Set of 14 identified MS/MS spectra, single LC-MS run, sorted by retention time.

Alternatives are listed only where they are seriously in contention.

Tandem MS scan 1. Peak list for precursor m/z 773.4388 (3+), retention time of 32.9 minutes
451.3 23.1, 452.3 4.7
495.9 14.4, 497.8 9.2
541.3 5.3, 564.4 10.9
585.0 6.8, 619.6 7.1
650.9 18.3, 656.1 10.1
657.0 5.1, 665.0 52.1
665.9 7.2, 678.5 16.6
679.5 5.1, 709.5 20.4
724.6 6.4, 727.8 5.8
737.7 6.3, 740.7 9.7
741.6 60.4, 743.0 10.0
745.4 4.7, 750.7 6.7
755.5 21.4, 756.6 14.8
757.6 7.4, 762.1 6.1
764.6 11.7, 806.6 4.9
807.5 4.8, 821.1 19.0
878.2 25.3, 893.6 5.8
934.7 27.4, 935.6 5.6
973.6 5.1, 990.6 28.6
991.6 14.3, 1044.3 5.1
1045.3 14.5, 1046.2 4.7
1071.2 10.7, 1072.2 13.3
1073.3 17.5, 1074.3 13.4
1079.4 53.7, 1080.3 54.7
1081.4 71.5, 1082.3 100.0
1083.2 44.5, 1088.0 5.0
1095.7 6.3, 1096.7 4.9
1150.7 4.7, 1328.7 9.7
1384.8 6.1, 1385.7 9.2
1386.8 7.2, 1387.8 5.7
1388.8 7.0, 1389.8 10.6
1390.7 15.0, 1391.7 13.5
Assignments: 451.3 -> y1, 452.3 -> y1 isotope, 495.9 -> y6++, 497.8 -> b3++, 541.3 -> b4++, 564.4 -> y2, 585.0 -> b5++, 619.6 -> y8++, 656.1 -> b6-H2O++, 665.0 -> b6++, 678.5 -> y3, 679.5 -> y3 isotope, 709.5 -> a1, 737.7 -> b1, 806.6 -> y4, 821.1 -> b9++, 878.2 -> b10++, 893.6 -> y5, 934.7 -> b11++, 973.6 -> y6-NH3, 990.6 -> y6, 991.6 -> y6 isotope, 1081.4 -> b4, 1328.7 -> b6
Peptide call: (+304.21)-K(+304.21)QESSC(+57.02)PSQNLK(+304.21)
Match probability: 99%
Mods: a TMTpro tag on the N-terminus, a TMTpro tag on K1, carbamidomethylation on C6 and a TMTpro tag on K12
Precursor mass error: +2.8 ppm
Species: Homo sapiens

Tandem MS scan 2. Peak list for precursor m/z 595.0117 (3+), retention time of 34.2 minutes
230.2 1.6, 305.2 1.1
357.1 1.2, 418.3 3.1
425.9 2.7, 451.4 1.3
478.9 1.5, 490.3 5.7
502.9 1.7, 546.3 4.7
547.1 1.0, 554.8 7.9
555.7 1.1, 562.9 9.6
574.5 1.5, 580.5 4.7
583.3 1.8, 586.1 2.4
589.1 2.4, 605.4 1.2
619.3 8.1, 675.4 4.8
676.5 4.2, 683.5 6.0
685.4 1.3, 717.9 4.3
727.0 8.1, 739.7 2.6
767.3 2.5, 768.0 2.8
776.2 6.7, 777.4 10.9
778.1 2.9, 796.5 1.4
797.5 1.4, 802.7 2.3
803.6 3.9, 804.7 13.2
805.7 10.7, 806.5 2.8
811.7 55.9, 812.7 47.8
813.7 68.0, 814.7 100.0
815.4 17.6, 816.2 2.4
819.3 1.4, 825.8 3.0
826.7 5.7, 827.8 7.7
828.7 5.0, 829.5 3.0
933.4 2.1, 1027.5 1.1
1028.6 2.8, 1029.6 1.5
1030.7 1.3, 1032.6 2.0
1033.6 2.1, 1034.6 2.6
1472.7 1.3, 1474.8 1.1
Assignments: 418.3 -> b1, 425.9 -> b2++, 490.3 -> b3++, 546.3 -> y5, 554.8 -> b4++, 589.1 -> p-H2O+++, 619.3 -> b5++, 675.4 -> y6, 683.5 -> y9++, 727.0 -> b7++, 804.7 -> y7 or b9++, 933.4 -> y8
Peptide call: (+304.21)-LK(+304.21)EEENTVGR
Match probability: 90%
Mods: a TMTpro tag on the N-terminus and a TMTpro tag on K2
Precursor mass error: +0.0 ppm
Species: Homo sapiens

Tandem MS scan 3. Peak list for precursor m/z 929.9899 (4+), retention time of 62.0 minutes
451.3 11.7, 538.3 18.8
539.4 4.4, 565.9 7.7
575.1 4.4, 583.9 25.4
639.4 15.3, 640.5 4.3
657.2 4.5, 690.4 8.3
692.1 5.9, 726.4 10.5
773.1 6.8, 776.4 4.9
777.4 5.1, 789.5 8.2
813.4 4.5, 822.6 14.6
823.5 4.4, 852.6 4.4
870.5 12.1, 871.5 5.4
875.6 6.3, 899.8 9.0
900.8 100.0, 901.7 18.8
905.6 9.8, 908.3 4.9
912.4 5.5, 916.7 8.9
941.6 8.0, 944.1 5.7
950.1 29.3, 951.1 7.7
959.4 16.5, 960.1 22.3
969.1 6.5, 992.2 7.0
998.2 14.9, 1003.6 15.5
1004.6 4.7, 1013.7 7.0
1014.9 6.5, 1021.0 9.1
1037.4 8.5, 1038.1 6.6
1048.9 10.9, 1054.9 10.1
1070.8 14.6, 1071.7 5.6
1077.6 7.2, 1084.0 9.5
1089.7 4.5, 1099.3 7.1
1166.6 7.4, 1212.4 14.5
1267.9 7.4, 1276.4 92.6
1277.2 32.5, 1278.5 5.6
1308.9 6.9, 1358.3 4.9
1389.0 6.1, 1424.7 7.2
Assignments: 451.3 -> y1, 538.3 -> y2, 539.4 -> y2 isotope, 583.9 -> y9++, 639.4 -> y3, 640.5 -> y3 isotope, 726.4 -> y4, 776.4 -> b4, 789.5 -> y13++, 813.4 -> y5, 822.6 -> b12++, 852.6 -> y6-H2O, 870.5 -> y6, 871.5 -> y6 isotope, 875.6 -> b5, 900.8 -> b13++, 905.6 -> y23+++, 941.6 -> y7, 959.4 -> y16++, 1003.6 -> b6, 1013.7 -> b15++, 1037.4 -> y17++, 1070.8 -> b16++, 1099.3 -> b17++, 1166.6 -> y9, 1212.4 -> b19++, 1276.4 -> b20++
Peptide call: (+304.21)-IQVMVQPSEDIVRPENGPEQPQAGSSTSK(+304.21)
Match probability: 99%
Mods: a TMTpro tag on the N-terminus and a TMTpro tag on K29
Precursor mass error: -0.8 ppm
Species: Homo sapiens

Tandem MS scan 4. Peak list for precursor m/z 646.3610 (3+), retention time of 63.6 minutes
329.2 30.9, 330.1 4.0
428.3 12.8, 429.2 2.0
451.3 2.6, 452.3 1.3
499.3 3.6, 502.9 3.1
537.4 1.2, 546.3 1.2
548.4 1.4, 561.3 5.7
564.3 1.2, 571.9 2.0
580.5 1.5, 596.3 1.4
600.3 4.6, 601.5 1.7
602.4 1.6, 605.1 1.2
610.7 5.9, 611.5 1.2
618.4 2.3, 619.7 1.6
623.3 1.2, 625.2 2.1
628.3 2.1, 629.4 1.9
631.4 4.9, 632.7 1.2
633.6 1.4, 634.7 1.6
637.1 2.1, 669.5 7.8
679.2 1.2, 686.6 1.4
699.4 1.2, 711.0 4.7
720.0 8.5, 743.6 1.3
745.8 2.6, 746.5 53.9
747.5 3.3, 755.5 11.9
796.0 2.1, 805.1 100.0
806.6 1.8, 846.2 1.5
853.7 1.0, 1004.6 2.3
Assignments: 329.2 -> y3, 428.3 -> y4, 429.2 -> y4 isotope, 499.3 -> y5, 600.3 -> y6, 601.5 -> y6 isotope, 669.5 -> b10++, 711.0 -> b11-H2O++, 720.0 -> b11++, 746.5 -> b12-H2O++, 755.5 -> b12++, 796.0 -> b13-H2O++, 805.1 -> b13++, 1004.6 -> b7
Peptide call: (+304.21)-TLSGLEVSM(+15.99)VTAVPGR
Match probability: 90%
Mods: a TMTpro tag on the N-terminus and oxidation on M9
Precursor mass error: -0.6 ppm
Species: Homo sapiens

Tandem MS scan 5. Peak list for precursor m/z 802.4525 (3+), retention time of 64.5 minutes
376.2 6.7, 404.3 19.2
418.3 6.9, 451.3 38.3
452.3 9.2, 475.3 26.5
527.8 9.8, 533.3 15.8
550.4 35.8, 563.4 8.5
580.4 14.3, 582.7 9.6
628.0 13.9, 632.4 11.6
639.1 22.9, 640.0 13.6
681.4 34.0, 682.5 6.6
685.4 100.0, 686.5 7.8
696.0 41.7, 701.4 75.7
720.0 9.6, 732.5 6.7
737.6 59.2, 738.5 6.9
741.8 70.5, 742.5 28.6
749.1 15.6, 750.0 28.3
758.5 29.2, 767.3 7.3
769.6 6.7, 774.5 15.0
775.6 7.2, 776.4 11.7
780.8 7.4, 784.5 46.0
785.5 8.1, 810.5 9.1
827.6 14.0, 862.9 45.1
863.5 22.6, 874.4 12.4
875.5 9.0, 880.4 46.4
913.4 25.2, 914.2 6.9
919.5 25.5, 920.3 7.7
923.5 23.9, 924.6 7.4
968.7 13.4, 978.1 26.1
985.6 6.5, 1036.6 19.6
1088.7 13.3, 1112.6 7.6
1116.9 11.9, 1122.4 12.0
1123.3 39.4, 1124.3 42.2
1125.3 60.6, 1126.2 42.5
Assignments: 451.3 -> y1, 452.3 -> y1 isotope, 527.8 -> b4++, 563.4 -> b5++ or y2-NH3, 580.4 -> y2, 628.0 -> b6++, 681.4 -> y3, 682.5 -> y3 isotope, 685.4 -> b7++, 741.8 -> b8++, 769.6 -> y11++, 810.5 -> y4, 862.9 -> b10++, 913.4 -> b11++, 923.5 -> y5, 924.6 -> y5 isotope, 978.1 -> b12++, 985.6 -> y12++, 1036.6 -> y6 or b4-H2O
Peptide call: (+304.21)-MK(+304.21)GEAEDILETEK(+304.21)
Match probability: 99%
Mods: a TMTpro tag on the N-terminus, a TMTpro tag on K2 and a TMTpro tag on K13
Precursor mass error: +0.6 ppm
Species: Homo sapiens

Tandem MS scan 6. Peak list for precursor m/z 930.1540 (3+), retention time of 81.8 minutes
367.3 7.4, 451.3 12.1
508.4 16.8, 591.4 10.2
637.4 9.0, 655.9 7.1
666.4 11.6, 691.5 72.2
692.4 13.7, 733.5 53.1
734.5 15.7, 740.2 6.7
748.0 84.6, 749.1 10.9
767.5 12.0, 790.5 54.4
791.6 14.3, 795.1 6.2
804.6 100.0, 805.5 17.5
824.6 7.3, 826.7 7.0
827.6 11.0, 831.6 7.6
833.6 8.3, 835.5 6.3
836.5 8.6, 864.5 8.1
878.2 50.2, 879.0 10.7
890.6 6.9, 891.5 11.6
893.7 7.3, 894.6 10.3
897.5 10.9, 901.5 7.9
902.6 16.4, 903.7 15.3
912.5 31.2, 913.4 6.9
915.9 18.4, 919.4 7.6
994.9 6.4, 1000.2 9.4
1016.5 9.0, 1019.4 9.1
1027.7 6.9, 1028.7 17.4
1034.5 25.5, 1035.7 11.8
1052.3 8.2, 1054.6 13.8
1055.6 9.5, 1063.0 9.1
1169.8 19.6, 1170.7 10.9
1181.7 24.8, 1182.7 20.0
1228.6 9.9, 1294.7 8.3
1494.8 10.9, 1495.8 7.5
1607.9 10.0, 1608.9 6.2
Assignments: 367.3 -> y4++, 451.3 -> y1, 508.4 -> y2, 591.4 -> y8++, 655.9 -> b8++, 691.5 -> b9++, 733.5 -> y4, 734.5 -> y4 isotope, 740.2 -> y11++, 748.0 -> b10++, 790.5 -> y5, 791.6 -> y5 isotope, 795.1 -> y12-H2O++, 878.2 -> b12++, 891.5 -> b5, 902.6 -> y6-NH3, 1000.2 -> b14++, 1016.5 -> y7-H2O, 1028.7 -> b15++, 1034.5 -> y7, 1035.7 -> y7 isotope, 1054.6 -> b6 or y16++, 1169.8 -> b18++, 1181.7 -> y8, 1294.7 -> y9, 1494.8 -> b10, 1495.8 -> b10 isotope, 1607.9 -> b11, 1608.9 -> b11 isotope
Peptide call: (+304.21)-TC(+57.02)DPLYQQALLFDEGPQGK(+304.21)
Match probability: 99%
Mods: a TMTpro tag on the N-terminus, carbamidomethylation on C2 and a TMTpro tag on K19
Precursor mass error: +0.1 ppm
Species: Homo sapiens

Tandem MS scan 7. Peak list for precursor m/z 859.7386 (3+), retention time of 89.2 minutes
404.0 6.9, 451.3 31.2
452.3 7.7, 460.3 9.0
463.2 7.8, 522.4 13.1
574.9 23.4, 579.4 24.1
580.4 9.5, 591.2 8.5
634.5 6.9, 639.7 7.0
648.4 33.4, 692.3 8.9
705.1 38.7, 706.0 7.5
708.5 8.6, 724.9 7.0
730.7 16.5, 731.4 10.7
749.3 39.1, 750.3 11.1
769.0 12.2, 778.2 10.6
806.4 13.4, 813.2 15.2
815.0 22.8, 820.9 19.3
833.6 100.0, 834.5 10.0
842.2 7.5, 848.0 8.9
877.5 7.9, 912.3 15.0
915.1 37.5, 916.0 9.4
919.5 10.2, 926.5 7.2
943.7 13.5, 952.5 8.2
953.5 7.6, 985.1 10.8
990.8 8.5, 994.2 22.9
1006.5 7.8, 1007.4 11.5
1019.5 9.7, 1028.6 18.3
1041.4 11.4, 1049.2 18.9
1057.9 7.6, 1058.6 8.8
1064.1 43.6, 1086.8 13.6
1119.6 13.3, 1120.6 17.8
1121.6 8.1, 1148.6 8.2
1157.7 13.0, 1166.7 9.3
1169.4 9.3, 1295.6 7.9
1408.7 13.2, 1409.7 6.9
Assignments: 463.2 -> y4, 579.4 -> a3, 591.2 -> y5, 648.4 -> b9++, 692.3 -> y6, 705.1 -> b10++, 749.3 -> y7, 750.3 -> y7 isotope, 769.0 -> b11++, 806.4 -> b5, 833.6 -> b12++, 877.5 -> y15-H2O++, 912.3 -> y8, 915.1 -> b13++, 919.5 -> b6, 943.7 -> b14++, 985.1 -> b15-H2O++, 994.2 -> b15++, 1041.4 -> y9, 1049.2 -> b16-H2O++, 1057.9 -> b16++, 1086.8 -> b17++, 1148.6 -> b8, 1157.7 -> b18-H2O++, 1166.7 -> b18++, 1169.4 -> y10, 1295.6 -> b9, 1408.7 -> b10, 1409.7 -> b10 isotope
Peptide call: (+304.21)-AAC(+57.02)AQLNDFLQEYGTQGC(+57.02)QV
Match probability: 90%
Mods: a TMTpro tag on the N-terminus, carbamidomethylation on C3 and carbamidomethylation on C18
Precursor mass error: -0.8 ppm

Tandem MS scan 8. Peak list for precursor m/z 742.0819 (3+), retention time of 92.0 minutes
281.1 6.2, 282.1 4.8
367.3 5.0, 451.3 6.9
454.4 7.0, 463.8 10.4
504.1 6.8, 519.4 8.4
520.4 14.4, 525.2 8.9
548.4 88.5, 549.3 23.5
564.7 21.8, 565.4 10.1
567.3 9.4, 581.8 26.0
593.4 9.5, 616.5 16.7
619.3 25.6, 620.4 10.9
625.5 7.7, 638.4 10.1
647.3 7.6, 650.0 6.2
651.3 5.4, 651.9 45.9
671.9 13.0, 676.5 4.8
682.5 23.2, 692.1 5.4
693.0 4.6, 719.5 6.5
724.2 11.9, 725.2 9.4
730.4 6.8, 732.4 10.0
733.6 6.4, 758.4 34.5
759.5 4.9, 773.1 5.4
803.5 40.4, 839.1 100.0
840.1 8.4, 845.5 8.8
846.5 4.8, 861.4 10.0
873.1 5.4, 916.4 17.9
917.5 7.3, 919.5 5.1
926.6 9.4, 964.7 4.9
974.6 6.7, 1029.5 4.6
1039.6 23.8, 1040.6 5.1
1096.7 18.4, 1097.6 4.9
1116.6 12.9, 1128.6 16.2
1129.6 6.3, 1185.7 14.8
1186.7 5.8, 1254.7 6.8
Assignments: 451.3 -> y3, 463.8 -> b7++, 520.4 -> b8++, 548.4 -> y4, 549.3 -> y4 isotope, 564.7 -> y10++, 593.4 -> y11++, 619.3 -> y5, 620.4 -> y5 isotope, 650.0 -> y12++, 676.5 -> y13-H2O++, 682.5 -> b12++, 730.4 -> a5, 732.4 -> y6, 758.4 -> b5, 759.5 -> b5 isotope, 803.5 -> b14++, 839.1 -> b15++, 861.4 -> y7, 926.6 -> b7, 974.6 -> y8, 1039.6 -> b8, 1040.6 -> b8 isotope, 1096.7 -> b9, 1097.6 -> b9 isotope, 1128.6 -> y10, 1129.6 -> y10 isotope, 1185.7 -> y11, 1186.7 -> y11 isotope
Peptide call: (+304.21)-APDGLPALGPGLELAPFER
Match probability: 99%
Mods: a TMTpro tag on the N-terminus
Precursor mass error: +0.7 ppm
Species: Homo sapiens

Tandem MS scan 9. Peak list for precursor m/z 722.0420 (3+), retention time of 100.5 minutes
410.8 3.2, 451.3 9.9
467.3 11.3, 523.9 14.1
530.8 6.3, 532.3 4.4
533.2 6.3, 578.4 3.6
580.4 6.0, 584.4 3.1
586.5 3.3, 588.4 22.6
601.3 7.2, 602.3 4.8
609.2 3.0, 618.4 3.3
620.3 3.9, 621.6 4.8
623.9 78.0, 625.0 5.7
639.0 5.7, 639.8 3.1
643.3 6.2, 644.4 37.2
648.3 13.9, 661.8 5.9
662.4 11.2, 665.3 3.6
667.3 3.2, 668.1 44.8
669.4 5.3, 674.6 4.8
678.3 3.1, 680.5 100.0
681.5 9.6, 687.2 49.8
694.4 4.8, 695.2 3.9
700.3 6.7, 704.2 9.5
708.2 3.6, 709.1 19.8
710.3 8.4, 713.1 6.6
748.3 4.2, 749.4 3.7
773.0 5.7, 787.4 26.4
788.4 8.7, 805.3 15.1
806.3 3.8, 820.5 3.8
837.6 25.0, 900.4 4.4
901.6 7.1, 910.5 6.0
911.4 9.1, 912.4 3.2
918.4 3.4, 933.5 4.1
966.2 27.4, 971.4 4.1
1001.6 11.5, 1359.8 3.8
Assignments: 467.3 -> b6++, 523.9 -> b7++, 588.4 -> b8++, 620.3 -> y6, 623.9 -> b9++, 680.5 -> b10++, 709.1 -> b11++, 748.3 -> y7, 773.0 -> b12++, 787.4 -> y8-H2O, 788.4 -> y8-H2O isotope, 805.3 -> y8, 806.3 -> y8 isotope, 820.5 -> b5, 837.6 -> b13++, 918.4 -> y9, 933.5 -> b6, 966.2 -> b15++, 1001.6 -> b16++, 1359.8 -> b10
Peptide call: (+304.21)-TPM(+15.99)GLLLEALGQEQEAGS
Match probability: 90%
Mods: a TMTpro tag on the N-terminus and oxidation on M3
Precursor mass error: -0.6 ppm
Species: Homo sapiens

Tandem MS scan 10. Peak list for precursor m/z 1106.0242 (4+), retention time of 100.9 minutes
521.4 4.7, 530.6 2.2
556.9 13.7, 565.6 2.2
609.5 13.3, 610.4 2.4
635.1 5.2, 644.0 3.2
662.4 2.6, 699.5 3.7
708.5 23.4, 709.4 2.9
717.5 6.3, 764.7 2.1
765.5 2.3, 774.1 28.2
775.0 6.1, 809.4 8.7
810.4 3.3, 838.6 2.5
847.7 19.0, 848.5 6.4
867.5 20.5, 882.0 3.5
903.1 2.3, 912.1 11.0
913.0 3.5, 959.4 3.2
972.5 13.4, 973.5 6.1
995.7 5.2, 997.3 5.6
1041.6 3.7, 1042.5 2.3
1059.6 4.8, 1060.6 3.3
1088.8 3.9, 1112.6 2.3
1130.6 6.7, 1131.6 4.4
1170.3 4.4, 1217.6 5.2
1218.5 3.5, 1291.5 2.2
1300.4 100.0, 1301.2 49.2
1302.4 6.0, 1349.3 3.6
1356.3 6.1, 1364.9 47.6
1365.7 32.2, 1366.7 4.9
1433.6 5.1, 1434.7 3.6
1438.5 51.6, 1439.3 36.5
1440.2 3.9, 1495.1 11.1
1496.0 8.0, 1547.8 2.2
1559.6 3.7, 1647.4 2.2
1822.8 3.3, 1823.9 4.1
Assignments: 556.9 -> b7-H2O++, 609.5 -> b8++, 662.4 -> b3, 774.1 -> b11++, 809.4 -> b4, 810.4 -> b4 isotope, 847.7 -> b12++, 867.5 -> y24+++, 882.0 -> y16++, 912.1 -> b13++, 972.5 -> b5, 973.5 -> b5 isotope, 995.7 -> y19++, 1041.6 -> b6-H2O, 1042.5 -> b6-H2O isotope, 1059.6 -> b6, 1060.6 -> b6 isotope, 1088.8 -> y21++, 1112.6 -> b7-H2O, 1130.6 -> b7, 1131.6 -> b7 isotope, 1170.3 -> y22++, 1217.6 -> b8, 1218.5 -> b8 isotope, 1300.4 -> y24++, 1364.9 -> y25++, 1433.6 -> b10, 1434.7 -> b10 isotope, 1438.5 -> y26++, 1495.1 -> y27++, 1822.8 -> b13, 1823.9 -> b13 isotope
Peptide call: (+304.21)-LEDFYSASSELFEPYYGEGGIDGDGDITRPENISAFR
Match probability: 99%
Mods: a TMTpro tag on the N-terminus
Precursor mass error: +1.3 ppm
Species: Homo sapiens

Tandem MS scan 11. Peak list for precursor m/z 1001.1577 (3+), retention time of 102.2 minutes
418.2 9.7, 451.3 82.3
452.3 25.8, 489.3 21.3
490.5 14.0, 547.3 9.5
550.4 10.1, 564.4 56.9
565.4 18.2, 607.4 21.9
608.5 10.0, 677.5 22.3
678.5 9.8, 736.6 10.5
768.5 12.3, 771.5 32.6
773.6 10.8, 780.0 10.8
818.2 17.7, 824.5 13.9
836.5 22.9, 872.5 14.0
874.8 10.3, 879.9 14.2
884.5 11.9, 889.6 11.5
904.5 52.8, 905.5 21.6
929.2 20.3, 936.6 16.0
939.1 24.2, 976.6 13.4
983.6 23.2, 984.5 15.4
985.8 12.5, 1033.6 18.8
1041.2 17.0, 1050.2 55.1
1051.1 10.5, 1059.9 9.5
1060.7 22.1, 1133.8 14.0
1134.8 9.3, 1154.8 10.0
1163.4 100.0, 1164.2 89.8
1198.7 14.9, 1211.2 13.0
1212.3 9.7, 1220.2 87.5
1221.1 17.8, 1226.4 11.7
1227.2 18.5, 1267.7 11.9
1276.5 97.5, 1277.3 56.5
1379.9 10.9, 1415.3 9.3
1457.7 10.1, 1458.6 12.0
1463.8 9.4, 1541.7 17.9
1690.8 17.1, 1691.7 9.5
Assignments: 451.3 -> y1, 452.3 -> y1 isotope, 547.3 -> y2-NH3, 564.4 -> y2, 565.4 -> y2 isotope, 677.5 -> y3, 678.5 -> y3 isotope, 780.0 -> b11++, 824.5 -> y4, 836.5 -> b12-H2O++ or b5-NH3, 936.6 -> b14-H2O++, 1163.4 -> b17++, 1276.5 -> b19++, 1457.7 -> b10
Peptide call: (+304.21)-GFDDNNDDFLTMAEC(+57.02)QFIIK(+304.21)
Match probability: 90%
Mods: a TMTpro tag on the N-terminus, carbamidomethylation on C15 and a TMTpro tag on K20
Precursor mass error: +0.6 ppm
Species: Homo sapiens

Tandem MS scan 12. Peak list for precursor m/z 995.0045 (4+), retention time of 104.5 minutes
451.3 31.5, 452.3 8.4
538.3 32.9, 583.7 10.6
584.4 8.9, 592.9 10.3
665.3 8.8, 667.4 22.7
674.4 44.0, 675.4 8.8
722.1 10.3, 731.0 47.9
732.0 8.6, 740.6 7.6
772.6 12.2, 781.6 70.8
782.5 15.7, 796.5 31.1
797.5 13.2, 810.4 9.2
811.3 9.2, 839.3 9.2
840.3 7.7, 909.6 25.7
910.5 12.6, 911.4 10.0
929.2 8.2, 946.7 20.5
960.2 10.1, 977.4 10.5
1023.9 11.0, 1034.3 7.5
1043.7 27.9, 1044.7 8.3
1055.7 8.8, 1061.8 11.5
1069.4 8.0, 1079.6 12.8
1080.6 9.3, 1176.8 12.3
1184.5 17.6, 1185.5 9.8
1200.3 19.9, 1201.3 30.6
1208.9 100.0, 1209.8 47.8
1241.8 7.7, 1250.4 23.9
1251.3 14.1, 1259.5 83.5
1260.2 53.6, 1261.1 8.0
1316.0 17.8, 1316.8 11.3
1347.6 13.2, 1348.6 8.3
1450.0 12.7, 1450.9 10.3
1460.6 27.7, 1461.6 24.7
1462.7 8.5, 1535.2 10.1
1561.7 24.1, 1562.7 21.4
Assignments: 451.3 -> y1, 538.3 -> y2, 667.4 -> y3, 674.4 -> b9++, 731.0 -> b10++, 781.6 -> b11++, 796.5 -> y4, 797.5 -> y4 isotope, 810.4 -> b4, 909.6 -> y5, 910.5 -> y5 isotope, 946.7 -> y16++, 1043.7 -> b15++, 1069.4 -> b7, 1079.6 -> y7, 1080.6 -> y7 isotope, 1184.5 -> b8, 1185.5 -> b8 isotope, 1208.9 -> y20++, 1250.4 -> b19++ or y21-H2O++, 1259.5 -> y21++, 1316.0 -> y22++, 1347.6 -> b9, 1348.6 -> b9 isotope, 1450.0 -> b24++, 1460.6 -> b10, 1461.6 -> b10 isotope, 1535.2 -> b26++, 1561.7 -> b11, 1562.7 -> b11 isotope
Peptide call: (+304.21)-M(+15.99)NEDTGTDYITPWQLSQVVDGGGIGIIEESK(+304.21)
Match probability: 99%
Mods: a TMTpro tag on the N-terminus, oxidation on M1 and a TMTpro tag on K31
Precursor mass error: -0.5 ppm
Species: Homo sapiens

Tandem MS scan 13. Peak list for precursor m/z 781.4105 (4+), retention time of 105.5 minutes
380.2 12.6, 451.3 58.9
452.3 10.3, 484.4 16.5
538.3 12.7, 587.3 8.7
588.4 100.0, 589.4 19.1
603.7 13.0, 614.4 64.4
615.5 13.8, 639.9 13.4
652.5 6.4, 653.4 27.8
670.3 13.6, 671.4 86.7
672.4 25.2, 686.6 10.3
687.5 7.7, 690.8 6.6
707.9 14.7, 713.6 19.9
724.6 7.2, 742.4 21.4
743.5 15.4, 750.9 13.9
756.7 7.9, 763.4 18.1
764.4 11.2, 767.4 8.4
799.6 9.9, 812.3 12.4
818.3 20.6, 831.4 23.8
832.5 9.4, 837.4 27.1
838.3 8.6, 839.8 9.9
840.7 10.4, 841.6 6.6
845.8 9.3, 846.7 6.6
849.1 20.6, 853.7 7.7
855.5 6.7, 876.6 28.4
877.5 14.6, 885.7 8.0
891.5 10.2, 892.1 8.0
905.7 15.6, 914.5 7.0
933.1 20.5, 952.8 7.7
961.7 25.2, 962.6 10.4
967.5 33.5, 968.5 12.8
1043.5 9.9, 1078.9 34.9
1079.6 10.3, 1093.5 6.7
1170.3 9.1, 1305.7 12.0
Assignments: 451.3 -> y1, 452.3 -> y1 isotope, 588.4 -> b3, 589.4 -> b3 isotope, 614.4 -> y2, 615.5 -> y2 isotope, 653.4 -> y3-H2O, 671.4 -> y3, 672.4 -> y3 isotope, 742.4 -> b5, 763.4 -> y11++, 767.4 -> y4-NH3, 799.6 -> b13++, 849.1 -> b14++, 855.5 -> y5, 905.7 -> b15++, 967.5 -> b7, 968.5 -> b7 isotope, 1078.9 -> y17++, 1170.3 -> b20++
Peptide call: (+304.21)-GPEPGPQPTMEGDVLDTLEALGYK(+304.21)
Match probability: 90%
Mods: a TMTpro tag on the N-terminus and a TMTpro tag on K24
Precursor mass error: -0.3 ppm
Species: Homo sapiens

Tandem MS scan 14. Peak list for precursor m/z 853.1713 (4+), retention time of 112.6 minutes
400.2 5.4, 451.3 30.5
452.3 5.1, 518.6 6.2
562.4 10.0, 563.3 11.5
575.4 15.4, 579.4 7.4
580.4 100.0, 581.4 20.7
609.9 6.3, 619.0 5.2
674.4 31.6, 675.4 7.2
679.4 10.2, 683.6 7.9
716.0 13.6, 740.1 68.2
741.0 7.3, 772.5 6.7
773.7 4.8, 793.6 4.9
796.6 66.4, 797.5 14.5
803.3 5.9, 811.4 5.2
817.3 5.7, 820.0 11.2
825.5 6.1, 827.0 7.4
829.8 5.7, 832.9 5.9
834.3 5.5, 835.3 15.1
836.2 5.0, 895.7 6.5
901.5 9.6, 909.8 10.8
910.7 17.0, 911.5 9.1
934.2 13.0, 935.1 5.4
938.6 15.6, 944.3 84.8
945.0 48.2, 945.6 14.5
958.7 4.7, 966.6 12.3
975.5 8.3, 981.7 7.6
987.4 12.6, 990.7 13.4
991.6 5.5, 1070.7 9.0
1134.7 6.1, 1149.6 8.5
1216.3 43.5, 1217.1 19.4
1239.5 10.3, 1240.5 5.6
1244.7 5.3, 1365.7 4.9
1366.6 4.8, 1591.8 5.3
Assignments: 451.3 -> y1, 452.3 -> y1 isotope, 562.4 -> y2-H2O, 563.3 -> y2-NH3, 575.4 -> b8++, 580.4 -> y2, 581.4 -> y2 isotope, 679.4 -> y3, 716.0 -> y9++, 740.1 -> b11++, 772.5 -> y10++, 793.6 -> y4, 796.6 -> b12++, 909.8 -> y12++, 934.2 -> b14++, 966.6 -> y13++, 981.7 -> b15-H2O++, 990.7 -> b15++, 1070.7 -> b16++, 1134.7 -> b17++, 1149.6 -> b8, 1216.3 -> b18++, 1244.7 -> b19++, 1365.7 -> b10, 1366.6 -> b10 isotope, 1591.8 -> b12
Peptide call: (+304.21)-EAATTEELSELLDC(+57.02)LC(+57.02)QYGENVEK(+304.21)
Match probability: 90%
Mods: a TMTpro tag on the N-terminus, carbamidomethylation on C14, carbamidomethylation on C16 and a TMTpro tag on K24
Precursor mass error: -0.0 ppm
Species: Homo sapiens

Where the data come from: Organism of origin: Homo sapiens. The sample: material: retina (macular punch inferior to fovea); mixed in multiplex: post-mortem interval 12 h and 18 h, 7 donors; fraction: high pH fraction 26% acetonitrile. The enzyme used for digestion was trypsin. Setup: Orbitrap Eclipse, CID. Expect fragment mass errors of up to 0.5 m/z.